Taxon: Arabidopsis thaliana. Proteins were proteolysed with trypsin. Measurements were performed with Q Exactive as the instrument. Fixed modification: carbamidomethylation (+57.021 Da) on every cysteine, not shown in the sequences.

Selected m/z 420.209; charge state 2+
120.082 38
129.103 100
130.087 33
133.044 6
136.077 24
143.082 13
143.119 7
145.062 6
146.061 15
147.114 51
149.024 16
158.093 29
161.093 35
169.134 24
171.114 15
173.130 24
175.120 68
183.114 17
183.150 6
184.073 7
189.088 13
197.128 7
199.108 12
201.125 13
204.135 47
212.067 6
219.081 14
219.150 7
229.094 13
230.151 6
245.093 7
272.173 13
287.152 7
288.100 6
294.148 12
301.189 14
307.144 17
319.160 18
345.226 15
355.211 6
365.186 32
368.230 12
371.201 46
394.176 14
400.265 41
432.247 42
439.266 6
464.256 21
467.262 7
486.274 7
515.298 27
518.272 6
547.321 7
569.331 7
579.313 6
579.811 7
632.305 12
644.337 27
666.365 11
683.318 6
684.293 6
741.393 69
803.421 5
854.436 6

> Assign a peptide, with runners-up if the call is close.
NNFVAM[Oxidation]K
Reliability: confident, 99%

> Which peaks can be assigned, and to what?
147.11 (y1); 294.15 (y2); 365.19 (y3); 464.26 (y4); 229.09 (b2); 129.10 (y1-H2O); 130.09 (y1-NH3); 230.15 (y2-CH4SO); 301.19 (y3-CH4SO); 212.07 (b2-NH3); 120.08 (F immonium)

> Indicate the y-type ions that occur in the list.
y1, y2, y3 and y4.

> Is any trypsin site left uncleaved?
Zero missed sites.

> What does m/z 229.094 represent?
The signal at m/z 229.094 corresponds to b2, namely the first 2 residues (NN), charge 1+.